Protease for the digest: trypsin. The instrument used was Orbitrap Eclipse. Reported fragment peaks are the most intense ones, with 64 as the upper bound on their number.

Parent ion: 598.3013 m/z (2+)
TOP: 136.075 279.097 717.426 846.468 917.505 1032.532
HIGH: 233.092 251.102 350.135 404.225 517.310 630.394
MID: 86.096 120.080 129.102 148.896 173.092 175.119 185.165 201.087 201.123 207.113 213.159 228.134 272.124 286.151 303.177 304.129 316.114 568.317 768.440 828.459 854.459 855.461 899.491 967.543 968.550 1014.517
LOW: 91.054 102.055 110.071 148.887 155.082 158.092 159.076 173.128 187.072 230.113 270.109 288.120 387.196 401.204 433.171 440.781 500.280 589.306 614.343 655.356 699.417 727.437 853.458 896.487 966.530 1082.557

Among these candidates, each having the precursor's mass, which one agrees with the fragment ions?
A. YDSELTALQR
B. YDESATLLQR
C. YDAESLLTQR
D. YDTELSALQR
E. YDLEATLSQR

Answer: C

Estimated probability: 0.99
Annotated peaks: 175.119 -> y1, 303.177 -> y2, 404.225 -> y3, 517.310 -> y4, 630.394 -> y5, 717.426 -> y6, 846.468 -> y7, 917.505 -> y8, 1032.532 -> y9, 279.097 -> b2, 350.135 -> b3, 158.092 -> y1-NH3, 286.151 -> y2-NH3, 387.196 -> y3-NH3, 500.280 -> y4-NH3, 699.417 -> y6-H2O, 828.459 -> y7-H2O, 899.491 -> y8-H2O, 1014.517 -> y9-H2O, 251.102 -> a2, 159.076 -> int(DA-CO), 173.092 -> int(AE-CO), 173.128 -> int(SL-CO), 187.072 -> int(DA), 201.087 -> int(AE), 201.123 -> int(SL), 230.113 -> int(TQ), 270.109 -> int(AES-H2O), 288.120 -> int(AES), 316.114 -> int(DAE), 401.204 -> int(AESL), 86.096 -> immonium L/I, 102.055 -> immonium E, 136.075 -> immonium Y